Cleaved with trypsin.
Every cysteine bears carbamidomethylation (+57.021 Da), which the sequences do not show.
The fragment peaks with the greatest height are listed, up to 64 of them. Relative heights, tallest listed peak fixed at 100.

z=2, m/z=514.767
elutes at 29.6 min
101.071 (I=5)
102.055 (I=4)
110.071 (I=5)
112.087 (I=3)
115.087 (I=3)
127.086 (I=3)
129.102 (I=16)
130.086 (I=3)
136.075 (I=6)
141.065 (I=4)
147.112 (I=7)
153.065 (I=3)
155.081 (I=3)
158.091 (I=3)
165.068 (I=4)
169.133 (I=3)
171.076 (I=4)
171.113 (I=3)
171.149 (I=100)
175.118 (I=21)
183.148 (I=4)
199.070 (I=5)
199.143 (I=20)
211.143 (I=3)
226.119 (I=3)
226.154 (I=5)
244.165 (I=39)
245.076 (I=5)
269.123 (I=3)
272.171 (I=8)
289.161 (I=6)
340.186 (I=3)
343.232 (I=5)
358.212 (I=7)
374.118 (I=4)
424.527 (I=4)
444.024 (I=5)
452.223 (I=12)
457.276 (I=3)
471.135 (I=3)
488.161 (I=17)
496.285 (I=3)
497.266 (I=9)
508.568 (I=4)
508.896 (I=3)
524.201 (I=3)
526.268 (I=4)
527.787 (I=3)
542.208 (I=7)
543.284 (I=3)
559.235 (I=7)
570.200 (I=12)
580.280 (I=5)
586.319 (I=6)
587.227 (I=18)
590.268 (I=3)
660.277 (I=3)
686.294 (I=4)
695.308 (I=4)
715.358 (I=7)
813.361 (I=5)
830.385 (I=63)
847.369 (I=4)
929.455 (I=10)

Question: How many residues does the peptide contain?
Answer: A total of 9 residues.

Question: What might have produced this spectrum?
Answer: VVN(deam)EENVPK [0.99]

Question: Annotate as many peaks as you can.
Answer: 171.15 is a2, 830.39 is y7, 244.17 is y2, 199.14 is b2, 488.16 is int(N(deam)EEN), 129.10 is y1-18, 929.46 is y8, 147.11 is y1, 715.36 is y6, 586.32 is y5, 813.36 is y7-17, 343.23 is y3, 245.08 is int(N(deam)E), 226.15 is y2-18, 102.06 is imm E, 686.29 is b6, 374.12 is int(N(deam)EE), 130.09 is y1-17, 457.28 is y4

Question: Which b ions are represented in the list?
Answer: b2 and b6.

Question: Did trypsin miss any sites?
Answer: No, none.